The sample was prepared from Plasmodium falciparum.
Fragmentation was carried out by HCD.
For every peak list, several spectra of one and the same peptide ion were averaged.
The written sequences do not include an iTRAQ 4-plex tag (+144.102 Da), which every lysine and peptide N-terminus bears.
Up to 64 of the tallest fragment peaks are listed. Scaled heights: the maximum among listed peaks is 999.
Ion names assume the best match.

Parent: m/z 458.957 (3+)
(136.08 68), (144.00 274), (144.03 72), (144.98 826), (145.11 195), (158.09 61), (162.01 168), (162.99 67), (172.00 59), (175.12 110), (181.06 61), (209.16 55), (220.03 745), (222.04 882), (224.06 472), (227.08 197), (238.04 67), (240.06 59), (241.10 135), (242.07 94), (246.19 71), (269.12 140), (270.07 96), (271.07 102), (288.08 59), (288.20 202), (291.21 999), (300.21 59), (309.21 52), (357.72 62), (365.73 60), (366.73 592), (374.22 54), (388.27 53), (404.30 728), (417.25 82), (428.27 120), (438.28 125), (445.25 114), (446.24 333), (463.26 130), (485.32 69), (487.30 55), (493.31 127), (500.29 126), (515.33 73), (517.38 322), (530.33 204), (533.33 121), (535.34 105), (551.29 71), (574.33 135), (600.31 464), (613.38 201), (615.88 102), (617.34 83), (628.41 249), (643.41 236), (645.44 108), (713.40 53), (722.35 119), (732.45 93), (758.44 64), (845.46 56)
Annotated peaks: 175.12 (y1 +R) | 288.20 (y2 +L) | 417.25 (y3 +E) | 530.33 (y4 +I) | 643.41 (y5 +I) | 758.44 (y6 +D) | 209.16 (b1^2 +K) | 309.21 (b3^2 +IS) | 732.45 (b4 +D) | 366.73 (b4^2) | 158.09 (y1-NH3) | 300.21 (b3-H2O^2) | 357.72 (b4-H2O^2) | 145.11 (whole tag)
Possible sequences:
1. KISDIIELR (0.99)
Modified residues: only the fixed ones | Matched intensity: 17% | Stretches of unproven order: I2-S3